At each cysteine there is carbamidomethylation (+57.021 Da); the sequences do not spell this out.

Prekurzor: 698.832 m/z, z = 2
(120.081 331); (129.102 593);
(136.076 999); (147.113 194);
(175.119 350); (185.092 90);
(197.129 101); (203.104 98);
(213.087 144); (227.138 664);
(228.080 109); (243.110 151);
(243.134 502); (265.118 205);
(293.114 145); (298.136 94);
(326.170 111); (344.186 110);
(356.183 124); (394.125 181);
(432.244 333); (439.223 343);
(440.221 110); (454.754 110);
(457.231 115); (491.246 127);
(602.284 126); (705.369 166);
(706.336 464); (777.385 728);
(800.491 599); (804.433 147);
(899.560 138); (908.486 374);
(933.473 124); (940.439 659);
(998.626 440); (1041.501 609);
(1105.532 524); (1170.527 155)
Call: (+42.01)-ALETYASQNTEK
Reliability: 0.99
Other contenders: -
Mods: acetylation on the N-terminus | Molecular formula: C59H93N15O24 | Backbone bonds with an ion: 7 of 11 | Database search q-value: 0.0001 | From protein: Uncharacterized protein (LOC101244345, A0A3Q7JSJ2) | Residues: 2-13 | Stretches of unproven order: A1-L2, S7-Q8, N9-E11
Ion assignments: [(136.076, "Y immonium"), (777.385, "y_7"), (227.138, "b_2"), (940.439, "y_8"), (1041.501, "y_9"), (129.102, "y_1-H2O"), (243.134, "int(LE)"), (706.336, "y_6"), (439.223, "b_4-H2O"), (265.118, "int(TY)"), (147.113, "y_1"), (1170.527, "y_10"), (243.110, "int(QN)"), (491.246, "y_4"), (602.284, "b_5-H2O"), (356.183, "b_3"), (457.231, "b_4")]

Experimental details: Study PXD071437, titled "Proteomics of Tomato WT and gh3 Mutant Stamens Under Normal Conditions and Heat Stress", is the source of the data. Sample source (organism): Solanum lycopersicum. Sample details: strain: Micro-Tom; material: stamens from 10 mm floral buds. Digestion enzyme: trypsin. MS instrument: Q Exactive.